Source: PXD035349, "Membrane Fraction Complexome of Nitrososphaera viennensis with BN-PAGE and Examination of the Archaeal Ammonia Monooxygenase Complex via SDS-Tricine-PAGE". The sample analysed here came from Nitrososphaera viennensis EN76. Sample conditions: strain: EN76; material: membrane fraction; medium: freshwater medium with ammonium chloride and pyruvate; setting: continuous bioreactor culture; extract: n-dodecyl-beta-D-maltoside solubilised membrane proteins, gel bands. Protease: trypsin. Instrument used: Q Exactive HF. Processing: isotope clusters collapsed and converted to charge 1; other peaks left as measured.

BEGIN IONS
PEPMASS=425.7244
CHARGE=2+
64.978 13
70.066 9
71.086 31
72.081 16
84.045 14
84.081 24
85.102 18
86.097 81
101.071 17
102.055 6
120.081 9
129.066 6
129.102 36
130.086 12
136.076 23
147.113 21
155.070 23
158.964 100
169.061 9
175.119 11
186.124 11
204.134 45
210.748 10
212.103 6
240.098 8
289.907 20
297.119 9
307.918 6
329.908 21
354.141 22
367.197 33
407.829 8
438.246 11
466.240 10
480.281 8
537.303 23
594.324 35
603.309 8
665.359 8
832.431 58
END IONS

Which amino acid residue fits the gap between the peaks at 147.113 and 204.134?
The step is 57.021; glycine (G) has residue mass 57.021 and matches it.

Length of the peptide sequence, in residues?
Residue count: 9.

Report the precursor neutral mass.
Applying (m/z − 1.00728) × 2 yields 849.434 Da.

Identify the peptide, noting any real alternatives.
QGAGGLYGK, high, 99%

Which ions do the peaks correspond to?
imm L/I: 86.097
y2: 204.134
y1-H2O: 129.102
y6: 594.324
y3: 367.197
imm K-NH3: 84.081
imm Y: 136.076
y5: 537.303
b5-NH3: 354.141
y1: 147.113
a1: 101.071
imm Q-NH3: 84.045
y1-NH3: 130.086
y2-H2O: 186.124
b6-H2O: 466.240
b2-NH3: 169.061
b4-NH3: 297.119
y7: 665.359
b3-NH3: 240.098
y4: 480.281
int GA: 129.066

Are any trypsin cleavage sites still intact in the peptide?
None present.

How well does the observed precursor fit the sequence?
m/z calculated: 425.7245. Resulting error: -0.3 ppm.